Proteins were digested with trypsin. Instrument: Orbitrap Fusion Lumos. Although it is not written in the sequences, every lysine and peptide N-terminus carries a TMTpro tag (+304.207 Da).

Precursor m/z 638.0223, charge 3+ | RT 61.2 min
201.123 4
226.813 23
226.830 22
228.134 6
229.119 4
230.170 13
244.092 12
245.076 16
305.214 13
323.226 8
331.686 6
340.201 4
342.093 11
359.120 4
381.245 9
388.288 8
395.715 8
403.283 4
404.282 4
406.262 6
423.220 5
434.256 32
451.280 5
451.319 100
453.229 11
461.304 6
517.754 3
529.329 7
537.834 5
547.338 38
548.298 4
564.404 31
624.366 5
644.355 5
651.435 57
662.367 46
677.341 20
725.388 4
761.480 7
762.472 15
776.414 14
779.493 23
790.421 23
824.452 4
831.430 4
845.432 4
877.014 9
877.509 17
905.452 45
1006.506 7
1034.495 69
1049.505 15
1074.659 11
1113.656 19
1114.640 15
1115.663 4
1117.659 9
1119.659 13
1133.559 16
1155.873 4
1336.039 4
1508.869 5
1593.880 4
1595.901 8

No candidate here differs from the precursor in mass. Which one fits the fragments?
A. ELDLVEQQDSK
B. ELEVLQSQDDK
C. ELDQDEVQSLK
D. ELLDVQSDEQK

It is C, ELDQDEVQSLK.

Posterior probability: 99%
Peak assignments:
451.32 y1
1034.50 b6
651.44 y3
662.37 b3
905.45 b5
547.34 b2
434.26 b1
564.40 y2
779.49 y4
790.42 b4
245.08 internal DE
1133.56 b7
762.47 y4-17
305.21 cleaved tag
244.09 internal DQ
381.25 y4-18(2+)
529.33 b2-18
761.48 y4-18
1006.51 a6
228.13 internal VQ
406.26 a1
644.36 b3-18
359.12 internal DQD
229.12 internal LD
201.12 internal SL